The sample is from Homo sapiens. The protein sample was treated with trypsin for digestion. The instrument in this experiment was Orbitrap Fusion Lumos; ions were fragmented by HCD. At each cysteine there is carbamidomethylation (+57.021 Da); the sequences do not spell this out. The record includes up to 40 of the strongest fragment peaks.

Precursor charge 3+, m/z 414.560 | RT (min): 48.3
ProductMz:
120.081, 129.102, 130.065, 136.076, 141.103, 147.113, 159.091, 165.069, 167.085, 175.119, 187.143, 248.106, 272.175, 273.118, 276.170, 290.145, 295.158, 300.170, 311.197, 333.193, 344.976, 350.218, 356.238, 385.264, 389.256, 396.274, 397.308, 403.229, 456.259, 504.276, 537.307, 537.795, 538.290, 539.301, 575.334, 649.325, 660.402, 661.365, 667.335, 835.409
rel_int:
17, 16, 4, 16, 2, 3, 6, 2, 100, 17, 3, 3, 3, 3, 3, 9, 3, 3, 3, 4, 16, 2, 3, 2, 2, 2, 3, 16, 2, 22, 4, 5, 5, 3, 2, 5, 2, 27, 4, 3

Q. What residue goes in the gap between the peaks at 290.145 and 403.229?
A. That is a gap of 113.084, so it matches leucine or isoleucine (L/I) (residue mass 113.084).

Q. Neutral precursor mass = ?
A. The neutral mass is 1240.658 Da, from (m/z − 1.00728) × 3.

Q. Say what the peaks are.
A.
504.28: y4
120.08: F immonium
175.12: y1
136.08: Y immonium
403.23: y3
290.15: y2
159.09: W immonium
649.33: y5-H2O
667.34: y5
276.17: b2
273.12: y2-NH3
835.41: y6-H2O
575.33: b4
389.26: b3

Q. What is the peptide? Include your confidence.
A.
* FKLWYTLDR	99%